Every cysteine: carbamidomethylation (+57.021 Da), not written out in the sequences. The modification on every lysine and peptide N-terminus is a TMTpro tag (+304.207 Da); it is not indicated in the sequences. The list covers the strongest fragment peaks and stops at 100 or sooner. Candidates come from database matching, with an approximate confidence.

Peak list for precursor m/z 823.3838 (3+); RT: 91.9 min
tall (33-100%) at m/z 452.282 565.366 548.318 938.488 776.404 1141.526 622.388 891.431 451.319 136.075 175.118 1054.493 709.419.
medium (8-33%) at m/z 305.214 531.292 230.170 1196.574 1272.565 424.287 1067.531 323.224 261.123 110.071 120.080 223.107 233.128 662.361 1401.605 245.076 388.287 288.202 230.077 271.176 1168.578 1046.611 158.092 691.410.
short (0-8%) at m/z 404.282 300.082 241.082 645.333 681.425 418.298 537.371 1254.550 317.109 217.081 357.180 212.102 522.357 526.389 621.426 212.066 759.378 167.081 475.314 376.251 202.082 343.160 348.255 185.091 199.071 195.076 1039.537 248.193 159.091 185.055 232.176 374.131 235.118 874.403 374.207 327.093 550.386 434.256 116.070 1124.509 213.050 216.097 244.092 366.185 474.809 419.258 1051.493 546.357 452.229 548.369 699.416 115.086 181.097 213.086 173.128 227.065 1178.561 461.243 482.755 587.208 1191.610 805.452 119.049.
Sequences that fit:
* FLGSNDEEMSYDNNPYIR (prob. 99%)
PTMs: only the fixed ones; Molecular formula: C101[13C]7H159N25[15N]2O37S; Calculated mass: 2467.1286 Da; Bond coverage: 15 of 17; Protein match: Collagen alpha-1(V) chain (Col5a1, O88207); Precursor neutral mass: 2467.130 Da
Fragment ions:
452.282  b1
565.366  b2
548.318  y4
938.488  b6
776.404  y6
1141.526  y9
622.388  b3
891.431  y7
136.075  imm(Y)
175.118  y1
1054.493  y8
709.419  b4
305.214  cleaved tag
531.292  y4-17
1196.574  b8
1272.565  y10
424.287  a1
1067.531  b7
261.123  internal PY
120.080  imm(F)
233.128  internal PY-28
662.361  y5
1401.605  y11
245.076  internal DE
288.202  y2
230.077  internal ND
271.176  y2-17
1168.578  a8
158.092  y1-17
691.410  b4-18
645.333  y5-17
681.425  a4
537.371  a2
1254.550  y10-18
317.109  internal SND
217.081  internal DE-28
212.102  internal NP
759.378  y6-17
202.082  internal SN
1039.537  a7
374.131  internal GSND
874.403  y7-17
374.207  internal PYI
1124.509  y9-17
227.065  internal DE-18
1178.561  b8-18
805.452  b5-18

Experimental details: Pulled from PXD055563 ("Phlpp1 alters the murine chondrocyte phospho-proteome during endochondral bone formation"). The sample is from Mus musculus. Recorded for this sample: material: chondrocytes; extract: total protein (unenriched); fraction: 10. Digestion protease: trypsin. The mass spectrometer was Orbitrap Fusion Lumos.